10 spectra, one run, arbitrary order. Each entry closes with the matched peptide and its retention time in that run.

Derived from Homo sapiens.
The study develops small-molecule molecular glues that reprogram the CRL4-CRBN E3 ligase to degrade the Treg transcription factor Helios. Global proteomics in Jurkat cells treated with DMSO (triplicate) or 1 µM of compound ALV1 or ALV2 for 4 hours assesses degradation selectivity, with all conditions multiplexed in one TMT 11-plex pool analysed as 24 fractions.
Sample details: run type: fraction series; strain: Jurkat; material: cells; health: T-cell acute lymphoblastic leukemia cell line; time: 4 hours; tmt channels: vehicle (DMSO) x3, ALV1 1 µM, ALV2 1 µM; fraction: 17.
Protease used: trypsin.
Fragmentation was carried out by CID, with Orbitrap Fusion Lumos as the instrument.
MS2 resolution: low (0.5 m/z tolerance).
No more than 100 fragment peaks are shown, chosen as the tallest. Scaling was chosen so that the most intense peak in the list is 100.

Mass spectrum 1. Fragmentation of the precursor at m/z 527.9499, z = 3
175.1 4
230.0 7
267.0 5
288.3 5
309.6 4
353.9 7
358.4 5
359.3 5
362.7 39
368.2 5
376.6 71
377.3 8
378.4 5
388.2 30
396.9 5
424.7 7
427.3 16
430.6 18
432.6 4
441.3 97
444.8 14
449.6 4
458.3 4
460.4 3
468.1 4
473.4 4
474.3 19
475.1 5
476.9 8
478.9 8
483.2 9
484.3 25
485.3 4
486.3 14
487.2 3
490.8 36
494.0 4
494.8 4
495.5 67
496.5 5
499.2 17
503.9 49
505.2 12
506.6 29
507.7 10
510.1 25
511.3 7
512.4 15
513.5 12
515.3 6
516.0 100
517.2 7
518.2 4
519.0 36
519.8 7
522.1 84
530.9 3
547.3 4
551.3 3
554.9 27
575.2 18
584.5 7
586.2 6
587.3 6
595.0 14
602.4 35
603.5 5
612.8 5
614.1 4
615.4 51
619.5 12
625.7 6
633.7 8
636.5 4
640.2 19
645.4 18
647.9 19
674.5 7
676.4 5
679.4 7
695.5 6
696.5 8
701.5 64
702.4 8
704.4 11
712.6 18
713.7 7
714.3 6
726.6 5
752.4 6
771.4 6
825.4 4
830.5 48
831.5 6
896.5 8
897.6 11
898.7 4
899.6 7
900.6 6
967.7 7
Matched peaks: 175.1 y1, 288.3 y2, 358.4 b1, 376.6 b4++, 441.3 b5++, 458.3 a2, 474.3 y3, 484.3 y7++, 486.3 b2, 487.2 b2 iso1, 490.8 b6++, 522.1 precursor-H2O+++, 554.9 b7++, 602.4 y4, 603.5 y4 iso1, 612.8 y9++, 615.4 b3, 647.9 b8++, 701.5 y5, 702.4 y5 iso1, 704.4 b9++, 752.4 b4, 830.5 y6, 831.5 y6 iso1
Candidate peptides:
- [+229.1629]-QQEHEVQWLR - 99%
tR = 39.4 min

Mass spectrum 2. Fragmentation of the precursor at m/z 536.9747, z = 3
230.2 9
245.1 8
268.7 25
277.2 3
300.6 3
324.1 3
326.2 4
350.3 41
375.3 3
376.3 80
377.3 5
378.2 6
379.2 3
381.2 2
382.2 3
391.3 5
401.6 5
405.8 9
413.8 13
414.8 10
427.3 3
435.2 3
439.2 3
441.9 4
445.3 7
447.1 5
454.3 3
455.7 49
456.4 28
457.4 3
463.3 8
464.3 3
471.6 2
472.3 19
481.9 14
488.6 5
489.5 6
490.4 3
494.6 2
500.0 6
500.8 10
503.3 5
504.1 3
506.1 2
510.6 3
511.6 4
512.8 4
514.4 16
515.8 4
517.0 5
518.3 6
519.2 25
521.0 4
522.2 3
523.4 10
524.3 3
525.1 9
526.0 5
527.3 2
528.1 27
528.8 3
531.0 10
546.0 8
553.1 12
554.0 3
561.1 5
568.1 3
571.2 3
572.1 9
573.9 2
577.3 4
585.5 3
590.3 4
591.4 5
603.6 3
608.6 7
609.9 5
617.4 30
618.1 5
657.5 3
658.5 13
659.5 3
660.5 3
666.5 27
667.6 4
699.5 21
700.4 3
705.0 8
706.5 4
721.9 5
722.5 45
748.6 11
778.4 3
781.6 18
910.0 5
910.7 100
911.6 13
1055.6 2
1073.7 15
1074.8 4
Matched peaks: 350.3 y3++, 376.3 y1, 377.3 y1 iso1, 405.8 y4-H2O++, 455.7 b6++, 456.4 b2, 457.4 b2 iso1, 463.3 y5-H2O++, 472.3 y5++, 518.3 y2-H2O, 531.0 precursor-H2O+++, 617.4 b8++, 666.5 b4, 667.6 b4 iso1, 699.5 y3, 700.4 y3 iso1, 781.6 b5, 910.7 b6, 911.6 b6 iso1, 1073.7 b7, 1074.8 b7 iso1
Candidate peptides:
- [+229.1629]-LIPIDEYC[+57.0215]K[+229.1629] - 99%
tR = 135.9 min

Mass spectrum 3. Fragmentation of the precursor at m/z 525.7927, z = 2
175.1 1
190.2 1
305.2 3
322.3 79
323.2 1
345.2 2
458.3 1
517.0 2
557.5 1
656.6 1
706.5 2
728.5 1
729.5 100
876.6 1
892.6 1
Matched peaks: 175.1 y1, 305.2 y2-NH3, 322.3 y2, 345.2 b1, 458.3 b2, 517.0 precursor-H2O++, 729.5 b5, 876.6 b6
Candidate peptides:
- [+229.1629]-DIVGDFR - 99%
tR = 60.3 min

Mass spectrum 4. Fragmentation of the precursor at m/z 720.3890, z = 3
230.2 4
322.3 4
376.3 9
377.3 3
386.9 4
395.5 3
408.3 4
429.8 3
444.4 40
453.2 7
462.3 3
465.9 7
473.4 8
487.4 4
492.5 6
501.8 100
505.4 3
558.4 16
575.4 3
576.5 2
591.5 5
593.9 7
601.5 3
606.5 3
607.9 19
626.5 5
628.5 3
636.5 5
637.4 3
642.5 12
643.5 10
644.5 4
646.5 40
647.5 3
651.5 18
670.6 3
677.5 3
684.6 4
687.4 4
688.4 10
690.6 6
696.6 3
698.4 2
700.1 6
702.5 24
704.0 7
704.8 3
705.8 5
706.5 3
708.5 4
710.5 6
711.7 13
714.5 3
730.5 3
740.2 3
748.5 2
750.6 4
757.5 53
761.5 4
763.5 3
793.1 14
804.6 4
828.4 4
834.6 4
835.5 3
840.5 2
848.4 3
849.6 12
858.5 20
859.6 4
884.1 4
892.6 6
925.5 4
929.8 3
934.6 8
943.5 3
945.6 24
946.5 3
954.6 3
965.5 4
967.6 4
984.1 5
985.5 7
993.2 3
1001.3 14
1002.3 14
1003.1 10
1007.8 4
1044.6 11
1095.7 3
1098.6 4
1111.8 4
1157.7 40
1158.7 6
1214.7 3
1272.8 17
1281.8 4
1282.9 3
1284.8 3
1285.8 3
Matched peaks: 444.4 b6++ or y4-H2O, 462.3 y4, 473.4 y9++, 487.4 b3, 501.8 b7++, 575.4 y5, 607.9 b9++, 626.5 b4-NH3, 642.5 b10-H2O++, 646.5 y6, 647.5 y6 iso1, 651.5 b10++, 757.5 b12++, 761.5 y7, 793.1 b13++, 849.6 b14++, 858.5 y8, 859.6 y8 iso1, 934.6 b16-H2O++, 943.5 b16++, 945.6 y9, 946.5 y9 iso1, 985.5 b7-NH3, 1044.6 y10, 1098.6 b8-NH3, 1157.7 y11, 1158.7 y11 iso1, 1214.7 b9, 1272.8 y12
Candidate peptides:
- [+229.1629]-GSLREDDLVSPDALSTVR - 99%
tR = 95.1 min

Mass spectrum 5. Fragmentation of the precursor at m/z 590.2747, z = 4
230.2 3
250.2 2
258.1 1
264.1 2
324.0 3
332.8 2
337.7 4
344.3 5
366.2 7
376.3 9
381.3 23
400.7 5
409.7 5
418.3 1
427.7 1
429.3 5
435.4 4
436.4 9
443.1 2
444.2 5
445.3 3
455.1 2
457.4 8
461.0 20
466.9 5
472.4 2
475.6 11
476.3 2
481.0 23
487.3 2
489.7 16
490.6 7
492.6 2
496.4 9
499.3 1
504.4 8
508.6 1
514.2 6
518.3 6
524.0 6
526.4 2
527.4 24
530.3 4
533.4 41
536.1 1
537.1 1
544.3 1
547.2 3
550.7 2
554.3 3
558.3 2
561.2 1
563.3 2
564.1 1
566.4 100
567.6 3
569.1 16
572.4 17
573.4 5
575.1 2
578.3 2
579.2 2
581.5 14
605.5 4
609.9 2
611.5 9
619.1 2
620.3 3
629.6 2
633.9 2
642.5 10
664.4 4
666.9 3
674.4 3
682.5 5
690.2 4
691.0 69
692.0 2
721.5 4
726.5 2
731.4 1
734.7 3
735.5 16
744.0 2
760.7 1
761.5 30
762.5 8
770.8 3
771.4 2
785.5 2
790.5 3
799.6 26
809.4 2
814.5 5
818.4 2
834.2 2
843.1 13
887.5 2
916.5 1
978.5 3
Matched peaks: 376.3 y1, 381.3 y4++, 461.0 y9+++, 489.7 b6++, 504.4 y2, 527.4 b2, 533.4 b11+++, 611.5 y13+++, 642.5 y8++, 664.4 y3, 666.9 b9++, 674.4 b3, 691.0 y9++, 735.5 b10++, 761.5 y4, 762.5 y4 iso1, 799.6 b11++, 814.5 y11++, 818.4 b5, 843.1 y12++, 978.5 b6
Candidate peptides:
- [+229.1629]-C[+57.0215]HFGSC[+57.0215]PPC[+57.0215]HQPC[+57.0215]QK[+229.1629] - 99%
tR = 18.6 min

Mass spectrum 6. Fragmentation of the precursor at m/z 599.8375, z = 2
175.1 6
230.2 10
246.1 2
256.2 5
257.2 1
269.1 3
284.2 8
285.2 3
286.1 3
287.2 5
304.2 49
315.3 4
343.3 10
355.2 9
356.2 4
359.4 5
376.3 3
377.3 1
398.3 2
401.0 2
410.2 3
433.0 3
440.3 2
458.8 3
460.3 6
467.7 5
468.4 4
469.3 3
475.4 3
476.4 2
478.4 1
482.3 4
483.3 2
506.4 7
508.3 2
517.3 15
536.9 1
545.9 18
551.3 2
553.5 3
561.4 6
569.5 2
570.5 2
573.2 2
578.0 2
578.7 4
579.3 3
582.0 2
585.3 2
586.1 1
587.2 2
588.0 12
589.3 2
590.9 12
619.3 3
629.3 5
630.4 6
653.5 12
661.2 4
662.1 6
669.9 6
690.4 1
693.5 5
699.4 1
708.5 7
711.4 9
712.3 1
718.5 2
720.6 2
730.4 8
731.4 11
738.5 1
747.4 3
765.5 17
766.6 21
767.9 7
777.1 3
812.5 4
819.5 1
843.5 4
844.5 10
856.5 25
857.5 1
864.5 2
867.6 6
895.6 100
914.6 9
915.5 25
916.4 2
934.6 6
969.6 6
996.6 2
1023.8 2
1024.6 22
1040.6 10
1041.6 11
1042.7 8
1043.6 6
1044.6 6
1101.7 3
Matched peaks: 175.1 y1, 287.2 y2-NH3, 304.2 y2, 315.3 a1, 343.3 b1, 506.4 b2, 590.9 precursor-H2O++, 653.5 b3, 693.5 y5, 766.6 b4, 856.5 y6, 857.5 y6 iso1, 867.6 a5, 895.6 b5, 996.6 a6, 1024.6 b6
Candidate peptides:
- [+229.1629]-IYFLEER - 99%
tR = 120.6 min

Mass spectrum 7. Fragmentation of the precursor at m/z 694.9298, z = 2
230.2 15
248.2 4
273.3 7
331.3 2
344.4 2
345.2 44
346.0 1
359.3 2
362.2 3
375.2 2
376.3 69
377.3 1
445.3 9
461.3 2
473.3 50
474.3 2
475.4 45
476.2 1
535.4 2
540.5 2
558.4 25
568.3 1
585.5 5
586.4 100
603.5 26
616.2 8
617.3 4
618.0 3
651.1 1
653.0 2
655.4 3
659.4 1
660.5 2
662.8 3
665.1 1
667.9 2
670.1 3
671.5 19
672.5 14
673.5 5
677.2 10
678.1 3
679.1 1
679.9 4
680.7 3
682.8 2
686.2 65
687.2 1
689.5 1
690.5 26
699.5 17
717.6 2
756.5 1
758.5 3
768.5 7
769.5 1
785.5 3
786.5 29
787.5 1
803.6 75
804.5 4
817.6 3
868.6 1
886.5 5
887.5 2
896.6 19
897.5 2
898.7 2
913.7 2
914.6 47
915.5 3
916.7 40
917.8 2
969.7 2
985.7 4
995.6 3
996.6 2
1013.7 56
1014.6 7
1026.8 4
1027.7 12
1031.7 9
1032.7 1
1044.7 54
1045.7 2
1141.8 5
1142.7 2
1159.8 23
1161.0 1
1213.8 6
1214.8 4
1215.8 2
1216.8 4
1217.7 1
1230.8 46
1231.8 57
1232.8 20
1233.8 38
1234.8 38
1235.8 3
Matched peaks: 345.2 b1, 376.3 y1, 377.3 y1 iso1, 445.3 a2, 473.3 b2, 474.3 b2 iso1, 475.4 y2, 558.4 a3, 585.5 y3-H2O, 586.4 b3, 603.5 y3, 671.5 a4, 686.2 precursor-H2O++, 690.5 y4, 699.5 b4, 758.5 a5, 768.5 b5-H2O, 785.5 y5-H2O, 786.5 b5, 787.5 b5 iso1, 803.6 y5, 804.5 y5 iso1, 896.6 b6-H2O, 898.7 y6-H2O, 914.6 b6, 915.5 b6 iso1, 916.7 y6, 917.8 y6 iso1, 985.7 a7, 995.6 b7-H2O, 1013.7 b7, 1014.6 b7 iso1, 1026.8 y7-H2O, 1027.7 y7-NH3, 1044.7 y7, 1045.7 y7 iso1
Candidate peptides:
- [+229.1629]-DQLLSQVK[+229.1629] - 99%
tR = 79.0 min

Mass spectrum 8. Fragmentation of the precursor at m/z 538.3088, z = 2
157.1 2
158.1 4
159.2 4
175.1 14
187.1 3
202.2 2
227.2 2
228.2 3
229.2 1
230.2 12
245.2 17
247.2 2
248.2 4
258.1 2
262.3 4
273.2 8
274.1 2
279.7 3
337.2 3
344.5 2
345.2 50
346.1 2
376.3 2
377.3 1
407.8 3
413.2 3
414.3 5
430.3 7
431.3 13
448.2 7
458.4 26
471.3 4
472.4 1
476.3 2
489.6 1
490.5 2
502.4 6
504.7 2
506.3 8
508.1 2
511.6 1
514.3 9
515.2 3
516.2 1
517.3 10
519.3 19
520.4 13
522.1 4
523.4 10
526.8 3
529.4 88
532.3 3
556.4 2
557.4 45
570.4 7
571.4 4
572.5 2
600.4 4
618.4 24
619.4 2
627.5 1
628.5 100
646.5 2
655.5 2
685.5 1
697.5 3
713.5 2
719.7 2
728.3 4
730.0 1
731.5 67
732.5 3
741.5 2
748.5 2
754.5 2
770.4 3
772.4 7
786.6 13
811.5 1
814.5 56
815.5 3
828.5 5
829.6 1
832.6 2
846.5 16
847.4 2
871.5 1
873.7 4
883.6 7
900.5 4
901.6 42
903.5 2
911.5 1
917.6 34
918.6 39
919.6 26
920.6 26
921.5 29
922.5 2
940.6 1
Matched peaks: 175.1 y1, 245.2 y2-NH3, 262.3 y2, 345.2 b1, 431.3 y3-NH3, 448.2 y3, 458.4 b2, 502.4 y4-NH3, 519.3 y4, 557.4 b3, 618.4 y5, 619.4 y5 iso1, 628.5 b4, 731.5 y6, 732.5 y6 iso1, 814.5 b5, 815.5 b5 iso1, 901.6 b6
Candidate peptides:
- [+229.1629]-DLVAWSR - 99%
tR = 67.1 min

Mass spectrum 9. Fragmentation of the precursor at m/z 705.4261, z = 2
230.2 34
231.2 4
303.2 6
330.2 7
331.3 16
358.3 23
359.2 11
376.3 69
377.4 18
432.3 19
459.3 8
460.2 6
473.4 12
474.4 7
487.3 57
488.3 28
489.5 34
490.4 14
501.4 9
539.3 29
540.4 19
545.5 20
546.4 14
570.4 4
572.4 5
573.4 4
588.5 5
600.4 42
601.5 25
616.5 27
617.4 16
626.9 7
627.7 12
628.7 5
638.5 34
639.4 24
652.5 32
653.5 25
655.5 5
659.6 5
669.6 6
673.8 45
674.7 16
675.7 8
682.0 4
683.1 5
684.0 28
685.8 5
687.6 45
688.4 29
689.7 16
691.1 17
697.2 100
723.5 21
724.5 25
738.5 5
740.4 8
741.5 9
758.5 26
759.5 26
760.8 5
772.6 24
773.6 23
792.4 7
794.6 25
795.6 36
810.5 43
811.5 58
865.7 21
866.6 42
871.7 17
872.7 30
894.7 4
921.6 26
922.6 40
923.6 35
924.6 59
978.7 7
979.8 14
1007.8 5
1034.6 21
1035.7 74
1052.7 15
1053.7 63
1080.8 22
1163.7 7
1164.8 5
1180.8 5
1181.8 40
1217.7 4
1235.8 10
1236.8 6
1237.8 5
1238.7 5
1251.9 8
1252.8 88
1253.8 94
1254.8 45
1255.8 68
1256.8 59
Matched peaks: 358.3 b1, 376.3 y1, 377.4 y1 iso1, 459.3 a2, 487.3 b2, 489.5 y2, 490.4 y2 iso1, 572.4 a3, 600.4 b3, 652.5 y3, 723.5 y4, 740.4 b5-H2O, 741.5 b5-NH3, 758.5 b5, 810.5 y5, 921.6 b6, 923.6 y6, 1034.6 b7, 1052.7 y7
Candidate peptides:
- [+229.1629]-QELSAYIK[+229.1629] - 99%
tR = 90.7 min

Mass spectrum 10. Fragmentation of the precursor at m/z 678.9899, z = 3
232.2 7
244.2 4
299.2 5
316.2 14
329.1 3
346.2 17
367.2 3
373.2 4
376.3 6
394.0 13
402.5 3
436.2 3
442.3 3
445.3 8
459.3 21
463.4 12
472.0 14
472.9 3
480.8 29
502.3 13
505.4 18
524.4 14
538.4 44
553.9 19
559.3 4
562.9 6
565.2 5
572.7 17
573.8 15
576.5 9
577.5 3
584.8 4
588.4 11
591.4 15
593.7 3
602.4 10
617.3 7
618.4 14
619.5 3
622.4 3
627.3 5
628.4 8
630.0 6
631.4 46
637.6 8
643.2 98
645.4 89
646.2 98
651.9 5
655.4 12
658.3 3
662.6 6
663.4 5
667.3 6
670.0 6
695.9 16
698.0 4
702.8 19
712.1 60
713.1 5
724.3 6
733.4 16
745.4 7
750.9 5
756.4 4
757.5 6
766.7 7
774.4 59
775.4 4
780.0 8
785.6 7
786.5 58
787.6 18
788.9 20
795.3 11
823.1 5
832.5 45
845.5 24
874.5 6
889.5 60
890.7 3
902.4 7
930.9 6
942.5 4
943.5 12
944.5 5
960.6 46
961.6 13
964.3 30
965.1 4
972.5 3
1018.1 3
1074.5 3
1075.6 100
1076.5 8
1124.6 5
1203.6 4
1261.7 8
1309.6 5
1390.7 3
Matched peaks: 232.2 y2, 346.2 y3, 459.3 y4, 472.0 y8-H2O++, 480.8 y8++, 505.4 b2, 538.4 b7++, 588.4 y5, 602.4 y10++, 618.4 b3, 619.5 b3 iso1, 622.4 b8-H2O++, 628.4 y6-NH3, 631.4 b8++, 645.4 y6, 651.9 y11++, 695.9 b9++, 733.4 b4, 774.4 y7, 775.4 y7 iso1, 788.9 b11++, 832.5 b5, 845.5 b12++, 889.5 b6, 890.7 b6 iso1, 942.5 y8-H2O, 943.5 y8-NH3, 944.5 y8-NH3 iso1, 960.6 y8, 961.6 y8 iso1, 1075.6 b7, 1076.5 b7 iso1, 1203.6 y10, 1261.7 b8, 1390.7 b9
Candidate peptides:
- [+229.1629]-DC[+57.0215]IDVGWWEGELNGR - 99%
tR = 171.5 min